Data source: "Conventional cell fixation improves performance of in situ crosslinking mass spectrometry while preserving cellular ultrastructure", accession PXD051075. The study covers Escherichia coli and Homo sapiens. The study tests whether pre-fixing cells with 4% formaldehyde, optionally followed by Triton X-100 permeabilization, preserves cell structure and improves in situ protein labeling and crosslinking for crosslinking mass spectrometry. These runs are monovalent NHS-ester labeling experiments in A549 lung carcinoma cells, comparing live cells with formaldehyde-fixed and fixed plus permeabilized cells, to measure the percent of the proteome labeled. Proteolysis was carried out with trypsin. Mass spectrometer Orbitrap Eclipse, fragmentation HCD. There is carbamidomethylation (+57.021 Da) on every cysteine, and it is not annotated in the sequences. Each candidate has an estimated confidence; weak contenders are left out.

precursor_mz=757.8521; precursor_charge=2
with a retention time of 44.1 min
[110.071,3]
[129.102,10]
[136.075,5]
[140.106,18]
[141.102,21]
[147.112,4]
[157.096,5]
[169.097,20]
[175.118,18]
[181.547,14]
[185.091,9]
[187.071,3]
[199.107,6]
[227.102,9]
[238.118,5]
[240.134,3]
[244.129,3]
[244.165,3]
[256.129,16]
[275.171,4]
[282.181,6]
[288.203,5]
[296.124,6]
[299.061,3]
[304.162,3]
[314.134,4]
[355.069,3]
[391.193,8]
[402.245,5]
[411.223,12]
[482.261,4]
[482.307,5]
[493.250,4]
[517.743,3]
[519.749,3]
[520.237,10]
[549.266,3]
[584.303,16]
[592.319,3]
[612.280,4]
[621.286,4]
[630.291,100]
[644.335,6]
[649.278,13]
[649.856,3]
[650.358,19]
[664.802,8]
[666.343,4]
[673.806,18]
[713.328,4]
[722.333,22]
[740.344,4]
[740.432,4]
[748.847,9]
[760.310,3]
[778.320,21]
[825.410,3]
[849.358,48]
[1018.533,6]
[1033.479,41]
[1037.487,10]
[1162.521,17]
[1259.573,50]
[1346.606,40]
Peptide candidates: {"APSPEK[+56.0262]AEEESER": "90%"}
Mods: propionylation on K6
Chemical formula: C62H99N17O27
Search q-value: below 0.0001
Protein match: Asparagine synthetase [glutamine-hydrolyzing] (ASNS, P08243)
Order not shown by the fragments: none
Assigned peaks:
- a2, 141.102
- PS-CO internal, 157.096
- b2, 169.097
- y1, 175.118
- PS internal, 185.091
- PE-CO internal, 199.107
- PE internal, 227.102
- b3-H2O, 238.118
- b3, 256.129
- SPE-H2O internal, 296.124
- y2, 304.162
- SPE internal, 314.134
- y3, 391.193
- PEK[+56.0262] internal, 411.223
- PEK[+56.0262]A internal, 482.261
- y4, 520.237
- y10-H2O++, 621.286
- y10++, 630.291
- y5, 649.278
- y11-H2O++, 664.802
- b6, 666.343
- y11++, 673.806
- y12-H2O++, 713.328
- y12++, 722.333
- PEK[+56.0262]AEE internal, 740.344
- parent-H2O++, 748.847
- y6-H2O, 760.310
- y6, 778.320
- y7, 849.358
- y8, 1033.479
- y9, 1162.521
- y10, 1259.573
- y11, 1346.606